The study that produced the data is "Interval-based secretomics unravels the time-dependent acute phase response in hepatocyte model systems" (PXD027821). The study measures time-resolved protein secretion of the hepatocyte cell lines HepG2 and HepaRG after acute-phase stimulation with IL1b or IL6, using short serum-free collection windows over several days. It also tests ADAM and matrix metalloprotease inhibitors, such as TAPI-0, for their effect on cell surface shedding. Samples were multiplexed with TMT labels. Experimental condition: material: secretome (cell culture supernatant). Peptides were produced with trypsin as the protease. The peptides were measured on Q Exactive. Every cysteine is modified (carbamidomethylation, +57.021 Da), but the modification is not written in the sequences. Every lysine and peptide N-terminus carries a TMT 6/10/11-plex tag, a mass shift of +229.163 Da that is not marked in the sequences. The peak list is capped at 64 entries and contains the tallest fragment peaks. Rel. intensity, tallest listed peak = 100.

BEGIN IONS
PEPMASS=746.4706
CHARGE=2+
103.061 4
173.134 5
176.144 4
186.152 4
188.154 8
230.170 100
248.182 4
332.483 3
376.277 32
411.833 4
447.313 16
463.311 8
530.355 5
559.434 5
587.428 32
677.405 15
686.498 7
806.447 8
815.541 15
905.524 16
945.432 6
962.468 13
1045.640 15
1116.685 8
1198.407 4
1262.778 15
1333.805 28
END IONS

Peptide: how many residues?
Residue count: 7.

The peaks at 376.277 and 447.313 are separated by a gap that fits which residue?
Spacing 71.036 -> alanine (A), residue mass 71.037.

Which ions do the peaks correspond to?
230.170 (intact tag), 587.428 (b1), 376.277 (y1), 447.313 (y2), 905.524 (y6), 1045.640 (b5), 677.405 (y4), 815.541 (b3), 806.447 (y5), 686.498 (b2), 559.434 (a1)

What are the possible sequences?
KVETEAK [99%]

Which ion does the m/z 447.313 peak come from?
m/z 447.313 is y2: the last 2 residues (AK), charge 1+.

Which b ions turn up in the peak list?
b1, b2, b3 and b5.